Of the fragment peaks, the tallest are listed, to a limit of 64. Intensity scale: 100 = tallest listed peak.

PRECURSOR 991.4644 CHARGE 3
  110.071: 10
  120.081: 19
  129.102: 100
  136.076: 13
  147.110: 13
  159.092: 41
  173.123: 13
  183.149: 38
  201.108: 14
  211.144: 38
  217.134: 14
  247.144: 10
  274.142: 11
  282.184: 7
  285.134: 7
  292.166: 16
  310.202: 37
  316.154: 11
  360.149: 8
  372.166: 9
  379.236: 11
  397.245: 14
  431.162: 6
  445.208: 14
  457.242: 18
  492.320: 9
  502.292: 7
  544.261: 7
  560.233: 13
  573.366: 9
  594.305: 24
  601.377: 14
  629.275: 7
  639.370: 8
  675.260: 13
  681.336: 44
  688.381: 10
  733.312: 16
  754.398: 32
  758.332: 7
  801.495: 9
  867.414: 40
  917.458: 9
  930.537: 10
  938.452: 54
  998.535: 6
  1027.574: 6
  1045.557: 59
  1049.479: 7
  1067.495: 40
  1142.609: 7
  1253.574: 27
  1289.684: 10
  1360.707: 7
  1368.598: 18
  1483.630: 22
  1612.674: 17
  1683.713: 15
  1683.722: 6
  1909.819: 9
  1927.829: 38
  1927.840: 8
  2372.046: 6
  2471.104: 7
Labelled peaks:
147.11 → y1 +K
457.24 → y3 +FY
594.31 → y4 +H
681.34 → y5 +S
867.41 → y6 +W
938.45 → y7 +A
1067.50 → y8 +E
1253.57 → y9 +W
1368.60 → y10 +D
1483.63 → y11 +D
1612.67 → y12 +E
1683.71 → y13 +A
1927.83 → y15 +PF
2372.05 → y19
2471.10 → y20 +V
292.17 → b2 +KY
601.38 → b5 +PIV
801.50 → b7 +SI
930.54 → b8 +E
1045.56 → b9 +D
1142.61 → b10 +P
1289.68 → b11 +F
1360.71 → b12 +A
129.10 → y1-H2O
1049.48 → y8-H2O
733.31 → y11-H2O^2
1909.82 → y15-H2O
183.15 → internal-PI-CO
211.14 → internal-PI
285.13 → internal-HF
372.17 → internal-SHF
397.25 → internal-PIVS
445.21 → internal-PFAE
560.23 → internal-PFAED
639.37 → internal-PIVSIE
675.26 → internal-PFAEDD
110.07 → imm H
120.08 → imm F
136.08 → imm Y
159.09 → imm W
Leading candidate: KYPIVSIEDPFAEDDWEAWSHFYK (secure)
Molecular formula: C142H190N30O41 | Calculated mass: 2971.3705 Da | Share of listed intensity explained: 77% | Precursor neutral mass: 2971.371 Da | Order not shown by the fragments: K1-Y2, P3-I4, S6-I7, F22-Y23

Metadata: Digested with trypsin.